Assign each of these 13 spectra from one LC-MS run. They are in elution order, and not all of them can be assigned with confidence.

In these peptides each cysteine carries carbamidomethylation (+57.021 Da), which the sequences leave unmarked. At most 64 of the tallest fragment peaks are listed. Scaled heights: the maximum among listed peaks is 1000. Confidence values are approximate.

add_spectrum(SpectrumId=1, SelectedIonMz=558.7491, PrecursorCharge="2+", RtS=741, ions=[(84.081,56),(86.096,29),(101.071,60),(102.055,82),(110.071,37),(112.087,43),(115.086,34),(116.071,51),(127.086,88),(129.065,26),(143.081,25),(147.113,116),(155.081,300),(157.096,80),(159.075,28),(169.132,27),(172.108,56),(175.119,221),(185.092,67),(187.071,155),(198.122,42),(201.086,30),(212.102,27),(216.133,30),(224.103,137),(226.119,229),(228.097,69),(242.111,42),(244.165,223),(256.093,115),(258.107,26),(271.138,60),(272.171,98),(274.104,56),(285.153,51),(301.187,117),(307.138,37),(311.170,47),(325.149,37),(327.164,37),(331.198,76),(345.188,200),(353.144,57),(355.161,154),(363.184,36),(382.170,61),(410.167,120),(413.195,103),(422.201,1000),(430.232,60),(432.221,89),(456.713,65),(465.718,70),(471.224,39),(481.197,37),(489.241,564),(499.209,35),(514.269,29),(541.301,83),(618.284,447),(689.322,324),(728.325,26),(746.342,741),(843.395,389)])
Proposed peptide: EGSPGAEGSP(+15.99)GR
Probability correct: 0.75
Could also be: nothing close
Ions assigned: y9++ at 422.20, y8+ at 746.34, y5+ at 489.24, y6+ at 618.28, y9+ at 843.40, y7+ at 689.32, int PG at 155.08, int PGA at 226.12, y1+ at 175.12, y3+ at 345.19, b2+ at 187.07, int PGAE at 355.16, int GSP-H2O at 224.10, b5-H2O+ at 410.17, b3-H2O+ at 256.09, y9-H2O++ at 413.20, y4+ at 432.22, int PG-CO at 127.09, a1+ at 102.06, int SP-CO at 157.10, y10++ at 465.72, int SP at 185.09, y10-H2O++ at 456.71, int GA-CO at 101.07, b4-H2O+ at 353.14, b3+ at 274.10, imm(R-NH3) at 112.09, int GSP at 242.11, int AE at 201.09, a2+ at 159.08, int GA at 129.07, int GAE at 258.11

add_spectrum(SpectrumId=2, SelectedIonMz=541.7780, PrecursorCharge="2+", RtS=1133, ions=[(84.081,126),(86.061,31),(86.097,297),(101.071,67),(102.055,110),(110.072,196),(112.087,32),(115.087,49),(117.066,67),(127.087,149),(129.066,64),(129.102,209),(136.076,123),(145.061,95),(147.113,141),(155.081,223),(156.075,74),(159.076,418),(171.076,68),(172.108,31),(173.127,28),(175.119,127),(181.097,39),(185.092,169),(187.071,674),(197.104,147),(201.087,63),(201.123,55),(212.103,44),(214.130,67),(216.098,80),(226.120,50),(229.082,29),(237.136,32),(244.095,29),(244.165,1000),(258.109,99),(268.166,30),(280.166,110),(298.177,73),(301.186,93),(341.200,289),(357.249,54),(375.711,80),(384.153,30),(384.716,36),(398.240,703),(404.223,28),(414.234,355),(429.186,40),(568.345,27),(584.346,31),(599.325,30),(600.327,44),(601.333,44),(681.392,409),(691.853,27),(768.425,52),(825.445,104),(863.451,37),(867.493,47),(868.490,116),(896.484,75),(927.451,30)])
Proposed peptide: GEAGSP(+15.99)GIPGPK
Probability correct: 0.55
Could also be: GEAGSPGIP(+15.99)GPK 0.20
Localization is not certain.
Ions assigned for the leading candidate: y2+ at 244.17, y4+ at 398.24, b2+ at 187.07, a2+ at 159.08, y7+ at 681.39, imm(L/I) at 86.10, y7++ at 341.20, int PG at 155.08, y1-H2O+ at 129.10, int PG-CO at 127.09, y1+ at 147.11, imm(K-NH3) at 84.08, imm(E) at 102.06, y9+ at 825.45, b3+ at 258.11, int GS at 145.06, y3+ at 301.19, y8-H2O++ at 375.71, int AGS at 216.10, y10+ at 896.48, int P(+15.99)G at 171.08, int AG-CO at 101.07, int GS-CO at 117.07, int AG at 129.07, int EA at 201.09, y8+ at 768.43, y8++ at 384.72, int GIP at 268.17, b5-H2O+ at 384.15, y9-H2O++ at 404.22, y6+ at 568.35

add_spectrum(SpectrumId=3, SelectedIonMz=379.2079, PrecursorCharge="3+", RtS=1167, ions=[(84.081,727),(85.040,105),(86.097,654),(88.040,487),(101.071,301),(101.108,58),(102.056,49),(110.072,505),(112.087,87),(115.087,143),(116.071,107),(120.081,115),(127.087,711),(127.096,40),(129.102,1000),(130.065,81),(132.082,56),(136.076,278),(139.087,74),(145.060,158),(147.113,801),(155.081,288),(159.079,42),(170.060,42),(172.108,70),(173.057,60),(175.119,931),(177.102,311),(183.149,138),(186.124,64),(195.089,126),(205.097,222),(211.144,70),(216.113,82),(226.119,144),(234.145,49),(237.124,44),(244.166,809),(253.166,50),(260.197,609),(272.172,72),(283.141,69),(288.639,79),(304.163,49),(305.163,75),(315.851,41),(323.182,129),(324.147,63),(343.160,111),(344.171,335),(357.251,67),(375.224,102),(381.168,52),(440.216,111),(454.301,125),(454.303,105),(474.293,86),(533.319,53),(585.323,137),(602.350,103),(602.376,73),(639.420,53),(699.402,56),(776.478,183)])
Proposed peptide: DGWHGKPLPK as its M+1 isotope
Probability correct: 0.99
Could also be: nothing close
Mods: none; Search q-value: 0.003; From protein: transketolase (TKT, A0A8P0P403); Residues: 331-340; Protein's organism: Canis lupus; Order not shown by the fragments: D1-G2, G5-K6
Ions assigned: y1-H2O+ at 129.10, y2+ at 244.17, y1+ at 147.11, imm(K-NH3) at 84.08, imm(L/I) at 86.10, imm(H) at 110.07, a1+ at 88.04, y7+ at 776.48, a2+ at 145.06, int HGK at 323.18, y4+ at 454.30, y3+ at 357.25, b2+ at 173.06, imm(K) at 101.11, y6+ at 639.42, b7-NH3++ at 381.17

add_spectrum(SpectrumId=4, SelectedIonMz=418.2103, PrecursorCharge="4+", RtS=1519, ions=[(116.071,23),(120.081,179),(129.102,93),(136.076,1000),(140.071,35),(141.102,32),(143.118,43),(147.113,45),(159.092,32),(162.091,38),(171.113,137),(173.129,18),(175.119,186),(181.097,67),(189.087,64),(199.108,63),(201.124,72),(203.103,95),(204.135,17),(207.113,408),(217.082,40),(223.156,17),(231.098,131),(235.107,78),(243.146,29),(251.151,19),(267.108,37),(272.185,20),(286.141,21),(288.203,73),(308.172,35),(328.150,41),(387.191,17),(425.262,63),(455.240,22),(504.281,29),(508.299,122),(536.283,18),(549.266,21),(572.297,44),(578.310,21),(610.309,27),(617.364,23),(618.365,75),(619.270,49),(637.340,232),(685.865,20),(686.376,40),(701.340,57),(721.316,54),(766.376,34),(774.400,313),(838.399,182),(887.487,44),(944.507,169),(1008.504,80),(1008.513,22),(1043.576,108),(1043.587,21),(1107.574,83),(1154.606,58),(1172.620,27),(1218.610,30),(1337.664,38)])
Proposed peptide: YAPTEVGLHEM(+15.99)HIR as its M+1 isotope
Probability correct: 0.99
Could also be: nothing close
Mods: oxidation on M11; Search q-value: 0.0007; From protein: Filamin B (FLNB, A0A8C0PEU4); Residues: 1819-1832; Protein's organism: Canis lupus; Order not shown by the fragments: Y1-A2, T4-E5, G7-L8
Ions assigned: imm(Y) at 136.08, a2+ at 207.11, y6-CH4SO+ at 774.40, y5-CH4SO+ at 637.34, y1+ at 175.12, y6+ at 838.40, y8-CH4SO+ at 944.51, int GL at 171.11, int TE at 231.10, y4-CH4SO+ at 508.30, y9-CH4SO+ at 1043.58, int TE-CO at 203.10, y9+ at 1107.57, y8+ at 1008.50, b2+ at 235.11, y2+ at 288.20, int PT-H2O at 181.10, int PT at 199.11, y3+ at 425.26, y5+ at 701.34, y4+ at 572.30, y7-CH4SO+ at 887.49, int GL-CO at 143.12, int PTE at 328.15, y11+ at 1337.66, int HE at 267.11, int GLH at 308.17, y10-H2O+ at 1218.61, y10-CH4SO+ at 1172.62, b10++ at 549.27, int EVG at 286.14, int LH at 251.15, int TEVG at 387.19, int LH-CO at 223.16

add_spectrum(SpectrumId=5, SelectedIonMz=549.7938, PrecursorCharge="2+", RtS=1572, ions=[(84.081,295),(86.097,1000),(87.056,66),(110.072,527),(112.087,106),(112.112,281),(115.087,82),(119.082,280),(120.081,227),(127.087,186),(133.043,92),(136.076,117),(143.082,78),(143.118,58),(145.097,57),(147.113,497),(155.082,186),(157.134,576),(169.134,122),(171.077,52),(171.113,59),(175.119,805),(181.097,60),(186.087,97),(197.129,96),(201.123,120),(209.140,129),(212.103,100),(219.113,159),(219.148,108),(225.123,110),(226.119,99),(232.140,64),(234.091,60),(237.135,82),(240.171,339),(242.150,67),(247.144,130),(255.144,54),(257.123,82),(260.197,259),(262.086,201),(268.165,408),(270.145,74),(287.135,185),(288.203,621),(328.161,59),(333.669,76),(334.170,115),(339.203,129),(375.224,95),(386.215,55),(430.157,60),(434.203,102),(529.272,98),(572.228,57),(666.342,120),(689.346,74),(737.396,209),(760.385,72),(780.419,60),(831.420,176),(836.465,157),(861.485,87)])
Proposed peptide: (+26.02)-LQAANAEDIK
Probability correct: 0.90
Could also be: nothing close
Mods: an acetaldehyde adduct on the N-terminus; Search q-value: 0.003; From protein: Nucleobindin-1 (NUCB1, A0A8C0N737); Residues: 69-78; Protein's organism: Canis lupus; Order not shown by the fragments: L1-Q2, N5-E7
Ions assigned: imm(L/I) at 86.10, y1+ at 147.11, b2+ at 268.17, a2+ at 240.17, imm(K-NH3) at 84.08, a1+ at 112.11, y2+ at 260.20, y8+ at 831.42, b3+ at 339.20, y3+ at 375.22, int AAN at 257.12, y6+ at 689.35, y7+ at 760.39, imm(N) at 87.06, int NAED at 430.16, int AANA at 328.16

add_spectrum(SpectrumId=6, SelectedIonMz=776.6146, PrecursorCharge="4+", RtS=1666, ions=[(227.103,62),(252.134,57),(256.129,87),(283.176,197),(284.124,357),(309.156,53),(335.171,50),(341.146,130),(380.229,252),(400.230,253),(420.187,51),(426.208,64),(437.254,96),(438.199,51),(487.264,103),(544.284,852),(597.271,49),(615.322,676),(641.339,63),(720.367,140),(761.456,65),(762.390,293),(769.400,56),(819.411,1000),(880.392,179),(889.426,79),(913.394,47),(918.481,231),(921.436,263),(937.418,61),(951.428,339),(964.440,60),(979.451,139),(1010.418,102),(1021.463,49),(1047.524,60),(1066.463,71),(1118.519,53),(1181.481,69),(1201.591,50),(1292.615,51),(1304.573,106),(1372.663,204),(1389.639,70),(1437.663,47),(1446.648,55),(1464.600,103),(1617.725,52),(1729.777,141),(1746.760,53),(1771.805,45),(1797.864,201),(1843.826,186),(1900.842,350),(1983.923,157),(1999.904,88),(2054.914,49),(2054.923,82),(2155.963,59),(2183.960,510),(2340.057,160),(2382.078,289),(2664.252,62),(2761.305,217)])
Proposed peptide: GPEGPPGKPGEDGEPGRN(+0.98)GNPGEVGFAGSPGAR as its M+2 isotope
Probability correct: 0.85
Could also be: nothing close
Mods: deamidation on N18; From protein: Collagen type V alpha 2 chain (COL5A2, A0A8C0N620); Residues: 255-287; Protein's organism: Canis lupus; Order not shown by the fragments: G1-E3, P6-K8, P9-D12, G13-E14, P15-N18, G19-N20, P21-G22, P30-R33
Ions assigned: y9+ at 819.41, y6+ at 544.28, y7+ at 615.32, b23+ at 2183.96, b3+ at 284.12, b20+ at 1900.84, y8+ at 762.39, y25+ at 2382.08, y4+ at 400.23, int PPGK at 380.23, y10+ at 918.48, y29+ at 2761.31, y15+ at 1372.66, y19+ at 1797.86, int PGK at 283.18, b25+ at 2340.06, y21+ at 1983.92, b18+ at 1729.78, b8+ at 720.37, b4+ at 341.15, b14+ at 1304.57, y5+ at 487.26, int PGKPG at 437.25, a3+ at 256.13, int PGRN(+0.98) at 426.21, int PE at 227.10, y28+ at 2664.25, y11+ at 1047.52, a23+ at 2155.96, int GPP at 252.13, b12+ at 1118.52, int GPPG at 309.16, b5-H2O+ at 420.19, b5+ at 438.20, y13+ at 1201.59, b22+ at 2054.91, int PGRN(+0.98)GN at 597.27

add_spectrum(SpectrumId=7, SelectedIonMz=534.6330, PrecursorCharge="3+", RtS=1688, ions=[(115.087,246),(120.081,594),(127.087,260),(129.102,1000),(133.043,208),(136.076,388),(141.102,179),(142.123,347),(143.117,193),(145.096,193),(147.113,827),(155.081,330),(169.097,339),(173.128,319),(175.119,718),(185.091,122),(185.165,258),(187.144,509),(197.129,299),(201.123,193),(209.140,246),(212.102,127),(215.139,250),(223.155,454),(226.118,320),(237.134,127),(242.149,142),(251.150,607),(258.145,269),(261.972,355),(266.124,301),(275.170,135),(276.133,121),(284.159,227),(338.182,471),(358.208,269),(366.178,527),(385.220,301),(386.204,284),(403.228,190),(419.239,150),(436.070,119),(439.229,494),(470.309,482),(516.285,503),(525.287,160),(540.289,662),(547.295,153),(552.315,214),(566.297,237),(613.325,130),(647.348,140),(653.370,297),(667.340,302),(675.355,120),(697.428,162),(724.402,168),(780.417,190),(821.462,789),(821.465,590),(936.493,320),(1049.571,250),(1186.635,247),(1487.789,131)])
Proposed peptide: ITSIHIDPALHQQK as its M+1 isotope
Probability correct: 0.99
Could also be: nothing close
Mods: none; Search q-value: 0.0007; Order not shown by the fragments: S3-I4
Ions assigned: y1-H2O+ at 129.10, y1+ at 147.11, y7+ at 821.46, y4+ at 540.29, int HID at 366.18, a2+ at 187.14, y9-H2O++ at 516.29, int TSIH at 439.23, int SIH at 338.18, y8+ at 936.49, y3-H2O+ at 385.22, b2-H2O+ at 197.13, y5+ at 653.37, y3-NH3+ at 386.20, y2-NH3+ at 258.15, y9+ at 1049.57, b2+ at 215.14, y10+ at 1186.64, b3-H2O+ at 284.16, b5+ at 552.32, b7+ at 780.42, y3+ at 403.23, y6+ at 724.40, y9++ at 525.29, int PALHQ at 547.30, int PALH at 419.24, y2+ at 275.17, y13+ at 1487.79, int PALHQQ at 675.36

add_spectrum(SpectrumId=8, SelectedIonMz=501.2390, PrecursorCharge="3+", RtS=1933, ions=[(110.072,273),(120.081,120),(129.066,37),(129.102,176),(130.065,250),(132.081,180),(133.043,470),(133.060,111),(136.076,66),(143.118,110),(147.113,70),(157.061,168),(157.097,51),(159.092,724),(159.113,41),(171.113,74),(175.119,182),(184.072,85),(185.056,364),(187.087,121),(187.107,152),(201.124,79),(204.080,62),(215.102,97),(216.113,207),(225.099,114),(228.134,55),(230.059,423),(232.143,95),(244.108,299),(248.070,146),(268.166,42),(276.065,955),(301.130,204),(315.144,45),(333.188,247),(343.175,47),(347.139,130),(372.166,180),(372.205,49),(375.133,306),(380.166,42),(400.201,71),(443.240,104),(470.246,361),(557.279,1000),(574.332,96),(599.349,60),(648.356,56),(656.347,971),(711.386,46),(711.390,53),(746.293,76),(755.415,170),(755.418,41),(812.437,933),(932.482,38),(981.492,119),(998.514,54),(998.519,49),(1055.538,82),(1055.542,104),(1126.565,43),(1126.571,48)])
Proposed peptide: CDVAGWGVVSHTGR as its M+1 isotope
Probability correct: 0.99
Could also be: nothing close
Mods: only the fixed ones; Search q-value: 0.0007; Order not shown by the fragments: C1-D2
Ions assigned: y5+ at 557.28, y6+ at 656.35, b2+ at 276.07, y8+ at 812.44, imm(W) at 159.09, a1+ at 133.04, y4+ at 470.25, b3+ at 375.13, int GW at 244.11, imm(H) at 110.07, y3+ at 333.19, int GW-CO at 216.11, int GWG at 301.13, y1+ at 175.12, int AGWG at 372.17, int GV-CO at 129.10, y7+ at 755.42, int VS at 187.11, a2+ at 248.07, a3+ at 347.14, y9-NH3+ at 981.49, int SH at 225.10, int VA-CO at 143.12, int DV at 215.10, y2+ at 232.14, y10+ at 1055.54, b7+ at 746.29, int VA at 171.11, int GWGV at 400.20, int VAG at 228.13, y9+ at 998.51, int GV at 157.10, y11+ at 1126.57, int WGV at 343.18, int AGW at 315.14, int VS-CO at 159.11, int AG at 129.07

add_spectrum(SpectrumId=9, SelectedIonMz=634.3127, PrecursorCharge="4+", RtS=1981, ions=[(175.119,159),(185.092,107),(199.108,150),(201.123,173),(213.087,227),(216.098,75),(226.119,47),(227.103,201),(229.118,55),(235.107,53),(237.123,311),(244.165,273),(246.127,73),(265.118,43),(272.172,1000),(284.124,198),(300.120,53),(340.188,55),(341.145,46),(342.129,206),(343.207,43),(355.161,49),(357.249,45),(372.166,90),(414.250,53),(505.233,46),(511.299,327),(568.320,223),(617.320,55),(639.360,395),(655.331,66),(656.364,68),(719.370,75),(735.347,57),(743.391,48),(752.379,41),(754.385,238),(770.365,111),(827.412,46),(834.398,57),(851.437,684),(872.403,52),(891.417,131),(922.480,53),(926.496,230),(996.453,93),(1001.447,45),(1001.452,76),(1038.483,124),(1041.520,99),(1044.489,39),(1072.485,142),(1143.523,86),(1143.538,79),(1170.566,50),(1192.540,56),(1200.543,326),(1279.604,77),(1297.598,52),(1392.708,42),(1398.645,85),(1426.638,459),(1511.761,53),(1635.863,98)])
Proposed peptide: YAHSLYHEAAGPELAAPDAGPAAPR as its M+2 isotope
Probability correct: 0.99
Could also be: nothing close
Mods: none; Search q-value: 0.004; Order not shown by the fragments: Y1-A2, S4-Y6
Ions assigned: y2+ at 272.17, y9+ at 851.44, b13+ at 1426.64, y7+ at 639.36, y5+ at 511.30, b11+ at 1200.54, y8+ at 754.39, int PD at 213.09, y6+ at 568.32, int PE at 227.10, int GPE at 284.12, int SL at 201.12, y1+ at 175.12, int PE-CO at 199.11, b9+ at 1072.49, b14++ at 770.37, int PD-CO at 185.09, b3+ at 372.17, b10+ at 1143.52, a13+ at 1398.65, b6+ at 735.35, int PEL at 340.19, b2+ at 235.11, y10+ at 922.48, y4+ at 414.25, b7+ at 872.40, b12+ at 1297.60, b24-H2O++ at 1170.57, int AGPE at 355.16, int AGP at 226.12, int PDAG at 341.15, b8+ at 1001.45, y3+ at 343.21, a9+ at 1044.49

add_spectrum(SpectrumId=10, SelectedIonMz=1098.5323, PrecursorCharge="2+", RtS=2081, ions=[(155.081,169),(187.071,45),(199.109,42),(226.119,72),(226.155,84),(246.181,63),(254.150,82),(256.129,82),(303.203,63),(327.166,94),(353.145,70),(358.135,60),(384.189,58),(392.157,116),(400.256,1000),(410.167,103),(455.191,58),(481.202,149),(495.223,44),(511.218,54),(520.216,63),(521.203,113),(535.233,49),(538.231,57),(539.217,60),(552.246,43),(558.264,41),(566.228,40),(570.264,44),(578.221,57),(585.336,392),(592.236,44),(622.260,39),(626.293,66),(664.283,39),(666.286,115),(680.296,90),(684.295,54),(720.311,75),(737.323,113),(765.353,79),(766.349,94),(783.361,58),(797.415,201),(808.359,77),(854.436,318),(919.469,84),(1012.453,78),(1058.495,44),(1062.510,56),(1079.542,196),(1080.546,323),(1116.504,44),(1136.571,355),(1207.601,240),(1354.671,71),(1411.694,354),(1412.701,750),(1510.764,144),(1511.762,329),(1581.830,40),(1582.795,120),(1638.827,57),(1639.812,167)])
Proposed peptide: GENGPTGAVGFAGPQGPDGQPGVK as its M+2 isotope
Probability correct: 0.99
Could also be: nothing close
Mods: none; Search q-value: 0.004; From protein: Collagen type V alpha 2 chain (COL5A2, A0A8C0N620); Residues: 837-860; Protein's organism: Canis lupus; Order not shown by the fragments: G1-E2, N3-G4, G7-A8, P14-Q15, P17-D18, G19-Q20, V23-K24
Ions assigned: y4+ at 400.26, y15+ iso1 at 1412.70, y6+ at 585.34, y12+ at 1136.57, y15+ at 1411.69, y16+ iso1 at 1511.76, y11+ iso1 at 1080.55, y9+ at 854.44, y13+ at 1207.60, y8+ at 797.42, y11+ at 1079.54, int GP at 155.08, y16+ at 1510.76, b8-H2O+ at 666.29, int PTGA at 327.17, int GPT at 256.13, int PGV at 254.15, b9-H2O+ at 765.35, int PQ at 226.12, y14+ at 1354.67, y2+ at 246.18, y3+ at 303.20, b4+ at 358.14, b9+ at 783.36, b5+ at 455.19, b6-H2O+ at 538.23, y18+ at 1638.83, y11-NH3+ at 1062.51, b8+ at 684.30, b2+ at 187.07, int PQGPD at 495.22, b12+ at 1058.50, int PT at 199.11

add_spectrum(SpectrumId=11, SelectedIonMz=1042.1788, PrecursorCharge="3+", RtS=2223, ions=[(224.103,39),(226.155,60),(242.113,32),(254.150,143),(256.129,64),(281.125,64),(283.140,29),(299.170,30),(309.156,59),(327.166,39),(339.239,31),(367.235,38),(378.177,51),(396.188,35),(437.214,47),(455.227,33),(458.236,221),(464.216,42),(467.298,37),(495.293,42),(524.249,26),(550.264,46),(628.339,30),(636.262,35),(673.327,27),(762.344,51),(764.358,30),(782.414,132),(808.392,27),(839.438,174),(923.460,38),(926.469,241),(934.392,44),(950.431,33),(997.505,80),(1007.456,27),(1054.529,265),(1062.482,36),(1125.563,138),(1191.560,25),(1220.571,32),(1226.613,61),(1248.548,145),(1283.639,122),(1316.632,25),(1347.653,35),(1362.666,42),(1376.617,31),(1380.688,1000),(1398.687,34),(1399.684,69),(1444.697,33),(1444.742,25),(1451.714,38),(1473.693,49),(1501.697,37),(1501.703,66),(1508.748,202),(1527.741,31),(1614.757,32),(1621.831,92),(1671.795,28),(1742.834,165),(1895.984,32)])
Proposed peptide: GPSGPPGPDGN(+0.98)KGEPGVLGAPGTAGASGPGGLPGER as its M+2 isotope
Probability correct: 0.90
Could also be: nothing close
Mods: deamidation on N11; From protein: Collagen alpha-2(I) chain (COL1A2, O46392); Residues: 610-645; Protein's organism: Canis lupus; Order not shown by the fragments: G1-S3, G4-P5, P6-G7, P8-D9, G10-N11, G13-E14, P15-V17, P29-G30, G31-L32, P33-R36
Ions assigned: y16+ at 1380.69, y12+ at 1054.53, y10+ at 926.47, y4+ at 458.24, y18+ at 1508.75, y9+ at 839.44, b20+ at 1742.83, b14+ at 1248.55, int PGV at 254.15, y13+ at 1125.56, y8+ at 782.41, y15+ at 1283.64, y19+ at 1621.83, y11+ at 997.51, b4-H2O+ at 281.13, int PGT at 256.13, y14+ at 1226.61, int GPPG at 309.16, b5-H2O+ at 378.18, b9+ at 762.34, a17+ at 1473.69, b7+ at 550.26, b11+ at 934.39, int PPGPD at 464.22, y16-H2O+ at 1362.67, int PGVLGA at 495.29, b3-H2O+ at 224.10, int APGT at 327.17, int PGVL at 367.24, y17+ at 1451.71, b17+ at 1501.70, b12+ at 1062.48, b5+ at 396.19, y10-NH3++ at 455.23, b3+ at 242.11, y6+ at 628.34, int GAPG at 283.14, b19+ at 1671.80

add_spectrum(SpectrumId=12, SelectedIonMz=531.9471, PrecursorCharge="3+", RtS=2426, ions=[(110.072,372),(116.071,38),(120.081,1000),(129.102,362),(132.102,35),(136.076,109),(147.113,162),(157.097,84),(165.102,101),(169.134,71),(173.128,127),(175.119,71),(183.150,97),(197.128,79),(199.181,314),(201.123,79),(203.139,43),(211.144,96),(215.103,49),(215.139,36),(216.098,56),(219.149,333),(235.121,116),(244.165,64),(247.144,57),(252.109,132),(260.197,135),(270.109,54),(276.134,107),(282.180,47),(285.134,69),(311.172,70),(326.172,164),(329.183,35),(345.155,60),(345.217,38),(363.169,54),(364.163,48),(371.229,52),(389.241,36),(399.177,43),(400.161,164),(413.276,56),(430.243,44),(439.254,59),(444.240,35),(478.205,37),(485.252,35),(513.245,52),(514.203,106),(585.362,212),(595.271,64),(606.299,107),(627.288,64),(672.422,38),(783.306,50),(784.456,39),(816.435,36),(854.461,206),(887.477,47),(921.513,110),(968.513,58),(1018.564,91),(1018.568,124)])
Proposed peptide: IIDFHNPGDPVEIK
Probability correct: 0.90
Could also be: nothing close
Mods: none; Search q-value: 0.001; From protein: peptidylprolyl isomerase (FKBP10, A0A8C0YU11); Residues: 370-383; Protein's organism: Canis lupus; Termini: one end was not made by the enzyme; Order not shown by the fragments: I1-H5, P7-D9, P10-V11
Ions assigned: imm(F) at 120.08, imm(H) at 110.07, y1-H2O+ at 129.10, a2+ at 199.18, y5+ at 585.36, y8+ at 854.46, int PVE at 326.17, int DFH at 400.16, y1+ at 147.11, y2+ at 260.20, int DFHN at 514.20, int PGDPVE at 595.27, int PVEI at 439.25, y9+ at 968.51, int PGD at 270.11, int IDFH at 513.25, y3-H2O+ at 371.23, int FHN at 399.18, y3+ at 389.24

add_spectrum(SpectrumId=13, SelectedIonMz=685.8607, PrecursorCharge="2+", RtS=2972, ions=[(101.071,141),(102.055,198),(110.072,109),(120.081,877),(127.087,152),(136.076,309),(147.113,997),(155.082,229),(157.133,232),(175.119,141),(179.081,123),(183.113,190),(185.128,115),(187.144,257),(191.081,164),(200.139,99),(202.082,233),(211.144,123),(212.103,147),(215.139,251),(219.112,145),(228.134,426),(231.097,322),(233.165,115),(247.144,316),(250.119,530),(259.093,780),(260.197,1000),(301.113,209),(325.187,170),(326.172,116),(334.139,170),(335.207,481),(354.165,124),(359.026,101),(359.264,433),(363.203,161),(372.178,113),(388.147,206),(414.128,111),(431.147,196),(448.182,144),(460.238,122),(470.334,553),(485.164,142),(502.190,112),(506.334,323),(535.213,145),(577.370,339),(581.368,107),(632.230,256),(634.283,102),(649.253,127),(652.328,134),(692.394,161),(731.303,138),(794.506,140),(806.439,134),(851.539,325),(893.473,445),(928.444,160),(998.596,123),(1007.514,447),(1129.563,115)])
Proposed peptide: unassigned

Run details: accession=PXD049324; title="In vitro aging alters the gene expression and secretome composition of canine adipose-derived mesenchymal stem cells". Organism: Canis lupus familiaris. Experimental condition: strain: adipose-derived mesenchymal stem cells; material: secretome (conditioned culture medium); health: healthy donor; medium: serum-free DMEM low glucose, 48 h; extract: TCA/deoxycholate protein precipitation, trypsin digest. The protease here was trypsin. Note that the instrument was Q Exactive Plus.